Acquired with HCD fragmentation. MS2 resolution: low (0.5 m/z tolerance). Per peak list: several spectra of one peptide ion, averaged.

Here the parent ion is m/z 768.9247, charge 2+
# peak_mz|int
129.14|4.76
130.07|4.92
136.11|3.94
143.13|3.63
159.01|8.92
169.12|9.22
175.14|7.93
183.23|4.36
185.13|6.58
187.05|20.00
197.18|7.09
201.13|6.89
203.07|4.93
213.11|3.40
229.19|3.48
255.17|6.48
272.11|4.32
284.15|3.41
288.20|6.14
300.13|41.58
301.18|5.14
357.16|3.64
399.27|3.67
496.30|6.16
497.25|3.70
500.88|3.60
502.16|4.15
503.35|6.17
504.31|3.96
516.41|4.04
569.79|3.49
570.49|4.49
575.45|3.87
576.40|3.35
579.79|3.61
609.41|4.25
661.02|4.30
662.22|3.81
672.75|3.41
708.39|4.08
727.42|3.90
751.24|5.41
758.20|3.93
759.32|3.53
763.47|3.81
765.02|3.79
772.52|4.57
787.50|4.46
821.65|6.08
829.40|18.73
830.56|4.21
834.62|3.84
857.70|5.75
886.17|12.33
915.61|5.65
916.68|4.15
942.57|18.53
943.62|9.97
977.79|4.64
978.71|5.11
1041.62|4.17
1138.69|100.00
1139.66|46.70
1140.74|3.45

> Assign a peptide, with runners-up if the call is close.
DALVPVLGYLYTGR
Assignment confidence: 99%
Runners-up: none in contention

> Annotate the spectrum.
175.14: y1, 609.41: y5, 772.52: y6, 829.40: y7, 942.57: y8, 1138.69: y10, 569.79: y10^2, 187.05: b2, 300.13: b3, 399.27: b4, 708.39: b7, 169.12: b2-18, 159.01: a2, 272.11: a3, 136.11: imm. Y, 830.56: y7 13C, 943.62: y8 13C, 1139.66: y10 13C

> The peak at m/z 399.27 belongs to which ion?
m/z: 399.27 | Ion: b4 | Description: the first 4 residues (DALV), charge 1+

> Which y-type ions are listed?
y1, y5, y6, y7, y8 and y10.

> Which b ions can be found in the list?
b2, b3, b4 and b7.